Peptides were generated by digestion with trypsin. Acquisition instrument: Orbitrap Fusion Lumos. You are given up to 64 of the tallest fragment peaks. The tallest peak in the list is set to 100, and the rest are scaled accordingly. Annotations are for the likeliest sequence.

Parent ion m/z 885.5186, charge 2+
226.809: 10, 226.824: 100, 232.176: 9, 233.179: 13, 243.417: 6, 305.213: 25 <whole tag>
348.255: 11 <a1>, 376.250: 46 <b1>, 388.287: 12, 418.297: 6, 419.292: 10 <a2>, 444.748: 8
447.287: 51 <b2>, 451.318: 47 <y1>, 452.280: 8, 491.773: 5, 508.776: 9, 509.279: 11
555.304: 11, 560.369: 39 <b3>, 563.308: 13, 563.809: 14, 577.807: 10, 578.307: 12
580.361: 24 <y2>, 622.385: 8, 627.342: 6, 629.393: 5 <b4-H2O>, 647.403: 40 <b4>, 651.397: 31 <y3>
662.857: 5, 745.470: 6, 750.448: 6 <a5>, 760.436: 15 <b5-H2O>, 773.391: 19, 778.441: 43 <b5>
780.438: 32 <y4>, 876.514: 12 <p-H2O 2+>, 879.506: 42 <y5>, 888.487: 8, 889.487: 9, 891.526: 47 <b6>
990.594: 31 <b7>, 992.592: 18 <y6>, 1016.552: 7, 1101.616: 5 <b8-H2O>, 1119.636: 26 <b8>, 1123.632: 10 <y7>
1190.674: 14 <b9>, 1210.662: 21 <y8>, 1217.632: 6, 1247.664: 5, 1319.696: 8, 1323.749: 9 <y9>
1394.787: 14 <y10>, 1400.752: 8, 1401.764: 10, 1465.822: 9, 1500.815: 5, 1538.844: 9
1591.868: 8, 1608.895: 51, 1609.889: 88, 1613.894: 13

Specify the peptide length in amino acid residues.
It contains 11 residues.

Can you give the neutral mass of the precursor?
Taking the proton mass 1.00728 off the m/z and then multiplying by 2 gives 1769.023 Da.

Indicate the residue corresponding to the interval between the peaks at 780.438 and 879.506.
The peaks are 99.068 apart, matching valine (V) with residue mass 99.068.

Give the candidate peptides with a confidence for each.
(+304.21)-AALSMIVEAEK(+304.21) - 99%

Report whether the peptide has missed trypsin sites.
Zero.

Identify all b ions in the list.
b1, b2, b3, b4, b5, b6, b7, b8 and b9.

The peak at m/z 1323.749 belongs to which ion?
The signal at m/z 1323.749 corresponds to y9, namely the last 9 residues (LSMIVEAEK), charge 1+.

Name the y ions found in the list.
y1, y2, y3, y4, y5, y6, y7, y8, y9 and y10.